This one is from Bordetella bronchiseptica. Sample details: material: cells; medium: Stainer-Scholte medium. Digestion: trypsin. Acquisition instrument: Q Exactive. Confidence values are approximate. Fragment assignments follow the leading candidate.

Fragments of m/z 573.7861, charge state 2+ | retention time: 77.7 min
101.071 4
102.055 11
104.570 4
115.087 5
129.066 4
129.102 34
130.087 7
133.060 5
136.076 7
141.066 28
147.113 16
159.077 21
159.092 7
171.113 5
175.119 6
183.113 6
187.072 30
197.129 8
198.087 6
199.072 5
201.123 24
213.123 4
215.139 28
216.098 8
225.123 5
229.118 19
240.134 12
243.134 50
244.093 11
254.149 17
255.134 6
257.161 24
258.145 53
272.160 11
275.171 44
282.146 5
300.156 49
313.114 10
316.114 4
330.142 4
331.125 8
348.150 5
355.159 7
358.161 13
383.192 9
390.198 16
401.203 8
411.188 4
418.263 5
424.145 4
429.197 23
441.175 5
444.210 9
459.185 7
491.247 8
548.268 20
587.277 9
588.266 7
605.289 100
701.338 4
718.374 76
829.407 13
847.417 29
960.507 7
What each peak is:
147.113 y1 +K
275.171 y2 +Q
390.198 y3 +D
491.247 y4 +T
548.268 y5 +G
605.289 y6 +G
718.374 y7 +L
847.417 y8 +E
960.507 y9 +L
187.072 b2 +AD
300.156 b3 +L
429.197 b4 +E
129.102 y1-H2O
130.087 y1-NH3
257.161 y2-H2O
258.145 y2-NH3
587.277 y6-H2O
588.266 y6-NH3
829.407 y8-H2O
282.146 b3-H2O
411.188 b4-H2O
159.077 a2
272.160 a3
401.203 a4
171.113 int. LG
198.087 int. GGT-H2O
201.123 int. DL-CO
215.139 int. LE-CO
216.098 int. GGT
225.123 int. LE-H2O
229.118 int. DL
243.134 int. LE
244.093 int. DQ
331.125 int. GGTD
358.161 int. DLE
101.071 Q immonium
102.055 E immonium
Best match: ADLELGGTDQK
Posterior probability: 0.99
Alternatives: none found
Formula: C47H79N13O20
Calculated monoisotopic mass: 1145.5564 Da
Precursor error: +1.1 ppm
Intensity explained: 80%
Backbone bonds with an ion: 9 of 10
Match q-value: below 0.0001
Protein: Tyrosine--tRNA ligase (tyrS, Q7WFD0)
Precursor neutral mass: 1145.558 Da